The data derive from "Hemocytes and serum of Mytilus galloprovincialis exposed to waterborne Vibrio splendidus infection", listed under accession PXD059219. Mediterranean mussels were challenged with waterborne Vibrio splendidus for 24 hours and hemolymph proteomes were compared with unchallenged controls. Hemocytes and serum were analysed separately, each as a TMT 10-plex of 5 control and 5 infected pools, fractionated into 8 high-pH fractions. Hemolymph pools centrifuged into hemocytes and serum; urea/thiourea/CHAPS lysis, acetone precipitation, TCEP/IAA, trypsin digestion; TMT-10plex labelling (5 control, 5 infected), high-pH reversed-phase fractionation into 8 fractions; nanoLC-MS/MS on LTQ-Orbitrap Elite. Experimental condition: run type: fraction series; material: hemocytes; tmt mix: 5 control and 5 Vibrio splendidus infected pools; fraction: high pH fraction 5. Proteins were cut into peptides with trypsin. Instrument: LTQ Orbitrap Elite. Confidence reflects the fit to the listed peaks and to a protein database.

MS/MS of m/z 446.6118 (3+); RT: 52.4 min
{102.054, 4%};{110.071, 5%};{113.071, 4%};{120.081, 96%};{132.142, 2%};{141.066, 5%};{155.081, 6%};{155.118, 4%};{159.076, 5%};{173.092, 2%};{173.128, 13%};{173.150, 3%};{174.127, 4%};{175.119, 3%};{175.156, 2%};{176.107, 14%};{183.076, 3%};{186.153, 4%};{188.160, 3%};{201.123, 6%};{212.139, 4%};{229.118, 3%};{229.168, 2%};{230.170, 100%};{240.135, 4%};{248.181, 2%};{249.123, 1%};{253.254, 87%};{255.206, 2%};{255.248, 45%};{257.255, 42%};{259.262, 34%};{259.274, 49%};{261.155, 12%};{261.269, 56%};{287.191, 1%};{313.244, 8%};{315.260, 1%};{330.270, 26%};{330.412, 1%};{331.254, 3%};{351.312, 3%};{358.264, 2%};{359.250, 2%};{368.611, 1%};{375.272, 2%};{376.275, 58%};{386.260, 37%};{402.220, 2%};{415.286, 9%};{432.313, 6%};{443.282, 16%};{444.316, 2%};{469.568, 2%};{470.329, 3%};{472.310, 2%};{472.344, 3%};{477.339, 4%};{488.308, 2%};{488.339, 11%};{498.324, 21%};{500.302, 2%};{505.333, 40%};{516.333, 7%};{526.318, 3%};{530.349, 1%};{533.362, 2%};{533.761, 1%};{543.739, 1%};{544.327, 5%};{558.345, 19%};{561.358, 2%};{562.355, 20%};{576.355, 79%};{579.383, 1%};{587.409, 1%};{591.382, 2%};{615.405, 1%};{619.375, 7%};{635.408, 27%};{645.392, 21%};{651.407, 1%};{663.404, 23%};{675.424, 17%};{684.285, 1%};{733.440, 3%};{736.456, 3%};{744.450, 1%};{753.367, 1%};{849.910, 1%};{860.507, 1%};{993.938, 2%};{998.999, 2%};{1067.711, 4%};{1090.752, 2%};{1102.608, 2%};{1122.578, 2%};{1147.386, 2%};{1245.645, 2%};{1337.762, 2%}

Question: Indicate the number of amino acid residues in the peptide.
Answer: Residue count: 8.

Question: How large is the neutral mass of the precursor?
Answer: A neutral mass of 1336.814 Da follows from (m/z − 1.00728) × 3.

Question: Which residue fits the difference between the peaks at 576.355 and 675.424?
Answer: The residue mass of valine (V) is 99.068, which matches the gap of 99.069.

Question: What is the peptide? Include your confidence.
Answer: {"FK[TMT6plex]GTVEAK[TMT6plex]": 0.98}

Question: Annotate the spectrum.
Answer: intact tag 230.170, imm F 120.081, y3 576.355, y1 376.275, b2 505.333, a4 635.408, b4 663.404, int K[TMT6plex]GT-H2O 498.324, b4-H2O 645.392, b3 562.355, y3-H2O 558.345, y4 675.424, int K[TMT6plex]GT 516.333, imm E 102.054, a2 477.339, y1-NH3 359.250, y1-H2O 358.264, b2-NH3 488.308, int K[TMT6plex]GTV 615.405

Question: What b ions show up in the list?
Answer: b2, b3 and b4.